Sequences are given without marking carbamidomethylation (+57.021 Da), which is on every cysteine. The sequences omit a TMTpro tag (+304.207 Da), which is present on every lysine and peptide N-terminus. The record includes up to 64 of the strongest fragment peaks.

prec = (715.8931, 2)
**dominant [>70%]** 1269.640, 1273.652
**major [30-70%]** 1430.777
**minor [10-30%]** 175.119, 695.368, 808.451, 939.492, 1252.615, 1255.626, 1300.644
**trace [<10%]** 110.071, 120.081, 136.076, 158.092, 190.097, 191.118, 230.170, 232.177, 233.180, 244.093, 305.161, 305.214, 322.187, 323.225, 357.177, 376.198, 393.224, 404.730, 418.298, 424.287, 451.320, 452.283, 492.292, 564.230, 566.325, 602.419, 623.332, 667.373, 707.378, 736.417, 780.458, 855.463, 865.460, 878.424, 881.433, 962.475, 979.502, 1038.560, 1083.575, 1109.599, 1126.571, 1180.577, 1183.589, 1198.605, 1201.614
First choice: FNELMVAFR - very strong
Precursor error: +0.3 ppm; Share of listed intensity explained: 37%; Backbone bonds with an ion: 8 of 8; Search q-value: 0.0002; From protein: NADPH-dependent 3-demethoxyubiquinone 3-hydroxylase, mitochondrial (Coq7, Q63619); Position in protein: 97-105; Taxon: Rattus norvegicus
Ions assigned:
120.081	imm F
158.092	y1-17
175.119	y1
305.161	y2-17
305.214	tag ion
322.187	y2
357.177	internal NEL
376.198	y3-17
393.224	y3
424.287	a1
452.283	b1
492.292	y4
566.325	b2
623.332	y5
667.373	a3
695.368	b3
707.378	precursor-17^2
736.417	y6
780.458	a4
808.451	b4
865.460	y7
939.492	b5
962.475	y8-17
979.502	y8
1038.560	b6
1109.599	b7
1430.777	precursor

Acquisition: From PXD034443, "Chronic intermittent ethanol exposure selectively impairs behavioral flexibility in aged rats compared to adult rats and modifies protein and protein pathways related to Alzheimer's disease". Taxon: Rattus norvegicus. Experimental condition: material: hippocampus; time: aged (70 weeks old at start); tmt mix: ethanol gavage and water gavage rats; fraction: 16. Protease used: trypsin. Mass spectrometer: Q Exactive HF.